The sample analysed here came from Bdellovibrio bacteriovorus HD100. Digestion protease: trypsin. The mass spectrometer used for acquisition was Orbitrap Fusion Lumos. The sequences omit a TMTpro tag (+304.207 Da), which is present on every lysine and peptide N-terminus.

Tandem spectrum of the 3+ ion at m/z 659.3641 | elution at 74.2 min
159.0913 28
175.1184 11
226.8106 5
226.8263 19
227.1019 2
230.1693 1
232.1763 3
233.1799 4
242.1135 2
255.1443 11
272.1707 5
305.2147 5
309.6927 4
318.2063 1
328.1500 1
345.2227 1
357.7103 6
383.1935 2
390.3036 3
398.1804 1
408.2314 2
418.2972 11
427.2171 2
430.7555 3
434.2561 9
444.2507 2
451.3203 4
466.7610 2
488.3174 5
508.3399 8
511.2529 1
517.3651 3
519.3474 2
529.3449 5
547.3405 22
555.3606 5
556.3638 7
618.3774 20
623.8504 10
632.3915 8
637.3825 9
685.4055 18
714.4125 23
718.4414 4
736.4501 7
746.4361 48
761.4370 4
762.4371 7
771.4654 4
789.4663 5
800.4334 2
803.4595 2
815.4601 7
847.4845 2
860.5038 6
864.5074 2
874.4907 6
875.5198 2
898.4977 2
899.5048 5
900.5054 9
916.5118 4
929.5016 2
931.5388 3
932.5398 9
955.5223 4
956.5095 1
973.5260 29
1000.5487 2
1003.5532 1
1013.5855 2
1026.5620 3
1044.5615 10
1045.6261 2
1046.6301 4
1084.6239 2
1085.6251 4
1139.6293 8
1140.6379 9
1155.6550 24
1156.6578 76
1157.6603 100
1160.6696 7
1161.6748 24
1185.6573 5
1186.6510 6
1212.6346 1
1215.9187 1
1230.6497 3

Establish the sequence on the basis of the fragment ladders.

Charge 3+ and m/z 659.3641 put the neutral mass of the precursor at 1975.070 Da.

y ions, from the C-terminus, starting at water plus a proton (19.018):
y1 175.1184: +156.1006 = R
y? 488.3174: +313.1990 = residues left unassigned
y? 714.4125: +226.0951 = a gap (could be E + P, in either order)
y? 815.4601: +101.0476 = T
y? 916.5118: +101.0517 = T
y? 973.5260: +57.0142 = G
y? 1044.5615: +71.0355 = A
y? 1230.6497: +186.0882 = W
Final y -> MH+: 745.43 = residues left unassigned

Stepping through the b ions from the N-terminus, beginning from a proton (1.007):
b1 434.2561: +433.2488 = E with the terminal +304.21
b2 547.3405: +113.0844 = L/I
b3 618.3774: +71.0369 = A
b4 746.4361: +128.0587 = Q
b6 1003.5532: +257.1171 = a gap (could be A + W, or E + Q, in either order)

Putting the steps together: ELAQWAGTT{226.0951}{313.1990}R. This is not a full sequence. Read L as L or I.

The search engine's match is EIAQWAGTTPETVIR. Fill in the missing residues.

226.0951: PE, 226.095 by calculation
313.1990: TVI, 313.200 by calculation
Peptide mass: 1975.070 Da (calculated).

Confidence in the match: near certain
Peak identities:
175.12 → y1
488.32 → y4
714.41 → y6
357.71 → y6^2
815.46 → y7
408.23 → y7^2
916.51 → y8
973.53 → y9
1044.56 → y10
1230.65 → y11
434.26 → b1
547.34 → b2
618.38 → b3
746.44 → b4
1003.55 → b6
898.50 → y8-H2O
955.52 → y9-H2O
956.51 → y9-NH3
1026.56 → y10-H2O
1212.63 → y11-H2O
519.35 → a2
718.44 → a4
328.15 → internal TPE
427.22 → internal PETV
159.09 → imm. W
305.21 → intact tag
Likely co-fragmented peptide: IVDEIGLPR, charge 2, m/z 658.40; its peaks: y2 272.17, b2 517.37, y5 555.36, b3 632.39, b4 761.44, b6 931.54